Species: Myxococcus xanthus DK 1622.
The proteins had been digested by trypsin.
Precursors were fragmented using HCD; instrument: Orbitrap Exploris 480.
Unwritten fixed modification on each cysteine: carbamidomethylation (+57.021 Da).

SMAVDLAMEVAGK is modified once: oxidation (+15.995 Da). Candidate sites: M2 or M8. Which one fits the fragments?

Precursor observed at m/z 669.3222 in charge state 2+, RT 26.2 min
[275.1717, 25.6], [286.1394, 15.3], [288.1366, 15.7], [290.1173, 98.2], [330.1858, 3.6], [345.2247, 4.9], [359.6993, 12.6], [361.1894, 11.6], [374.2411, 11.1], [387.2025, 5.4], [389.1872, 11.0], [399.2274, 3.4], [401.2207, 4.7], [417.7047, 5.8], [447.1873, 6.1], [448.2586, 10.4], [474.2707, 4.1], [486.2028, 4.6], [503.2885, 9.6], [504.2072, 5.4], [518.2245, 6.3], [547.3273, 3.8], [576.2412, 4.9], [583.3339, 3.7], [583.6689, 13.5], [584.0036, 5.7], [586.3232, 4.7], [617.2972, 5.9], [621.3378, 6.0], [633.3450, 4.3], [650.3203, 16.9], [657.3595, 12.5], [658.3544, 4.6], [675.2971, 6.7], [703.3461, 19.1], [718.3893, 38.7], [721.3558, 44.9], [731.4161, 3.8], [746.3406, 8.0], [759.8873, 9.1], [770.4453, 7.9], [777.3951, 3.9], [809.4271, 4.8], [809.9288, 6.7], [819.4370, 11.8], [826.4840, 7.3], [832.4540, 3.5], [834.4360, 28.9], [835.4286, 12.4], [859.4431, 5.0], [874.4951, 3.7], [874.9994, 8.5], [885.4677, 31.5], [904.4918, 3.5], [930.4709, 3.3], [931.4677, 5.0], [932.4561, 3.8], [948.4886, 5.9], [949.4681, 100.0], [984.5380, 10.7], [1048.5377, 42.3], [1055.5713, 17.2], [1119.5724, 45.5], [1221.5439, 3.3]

M8 accounts for b3 at 290.1173, y9 at 949.4681 and y11 at 1119.5724, which M2 cannot do. Position of the modification: M8. Written out: SMAVDLAM[+15.9949]EVAGK.

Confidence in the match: 90%
Ion assignments: 275.1717 y3 | 374.2411 y4 | 503.2885 y5 | 650.3203 y6 | 721.3558 y7 | 834.4360 y8 | 949.4681 y9 | 1048.5377 y10 | 1119.5724 y11 | 290.1173 b3 | 389.1872 b4 | 504.2072 b5 | 617.2972 b6 | 586.3232 y6-64 | 657.3595 y7-64 | 703.3461 y7-18 | 770.4453 y8-64 | 885.4677 y9-64 | 931.4677 y9-18 | 984.5380 y10-64 | 1055.5713 y11-64 | 486.2028 b5-18 | 361.1894 a4 | 286.1394 AVD internal | 399.2274 AVDL internal